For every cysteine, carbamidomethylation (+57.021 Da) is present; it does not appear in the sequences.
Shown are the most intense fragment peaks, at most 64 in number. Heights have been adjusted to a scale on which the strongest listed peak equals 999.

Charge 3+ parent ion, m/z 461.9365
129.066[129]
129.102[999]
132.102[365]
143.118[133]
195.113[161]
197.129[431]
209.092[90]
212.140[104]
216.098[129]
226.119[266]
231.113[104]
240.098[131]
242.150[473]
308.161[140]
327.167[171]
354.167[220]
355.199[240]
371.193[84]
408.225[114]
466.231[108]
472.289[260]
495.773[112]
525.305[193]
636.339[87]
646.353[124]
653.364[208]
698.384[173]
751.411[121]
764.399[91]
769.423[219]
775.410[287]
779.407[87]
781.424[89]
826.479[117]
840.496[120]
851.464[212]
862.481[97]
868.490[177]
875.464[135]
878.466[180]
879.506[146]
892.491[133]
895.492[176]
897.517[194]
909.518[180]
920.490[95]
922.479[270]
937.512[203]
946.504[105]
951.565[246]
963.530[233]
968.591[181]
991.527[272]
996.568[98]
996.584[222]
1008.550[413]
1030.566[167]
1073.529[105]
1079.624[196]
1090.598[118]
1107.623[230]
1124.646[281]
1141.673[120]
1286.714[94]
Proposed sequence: KTNKPEKAVQQL (prob. 99%)
Modifications: none | Mass error: -0.4 ppm | Matched intensity: 31% | Backbone bonds with an ion: 7 of 11 | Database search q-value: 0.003 | Source protein: Synaptonemal complex protein 4 (syp-4, Q9N5K3) | Neutral mass: 1382.788 Da | Specificity: one end was not made by the enzyme | Order not shown by the fragments: K1-K4, P5-E6
Peaks accounted for:
132.102,y1+
472.289,b4+
698.384,b6+
826.479,b7+
897.517,b8+
996.584,b9+
1124.646,b10+
242.150,y2-H2O+
371.193,y3-NH3+
895.492,y8-NH3+
212.140,b2-H2O+
327.167,b3-NH3+
879.506,b8-H2O+
1107.623,b10-NH3+
968.591,a9+
355.199,internal KPE
525.305,internal PEKAV
653.364,internal PEKAVQ

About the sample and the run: Sample: Caenorhabditis elegans. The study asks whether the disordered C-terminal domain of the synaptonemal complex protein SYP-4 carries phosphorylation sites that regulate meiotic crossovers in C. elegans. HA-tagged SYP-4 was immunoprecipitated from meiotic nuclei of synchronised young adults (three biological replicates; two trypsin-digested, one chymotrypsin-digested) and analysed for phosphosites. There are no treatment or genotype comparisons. Sample details: strain: syp-4::ha(ie29); gfp::cosa-1(meIs8); genotype: HA-tagged SYP-4, GFP-tagged COSA-1; material: meiotic nuclei from germline; time: young adult (48 hours after L1); medium: peptone-enriched nematode growth medium with E. coli OP50; treatment: bait: anti-HA antibody (SYP-4::HA); extract: anti-HA immunoprecipitation, in-gel digestion. Digestion enzyme: chymotrypsin.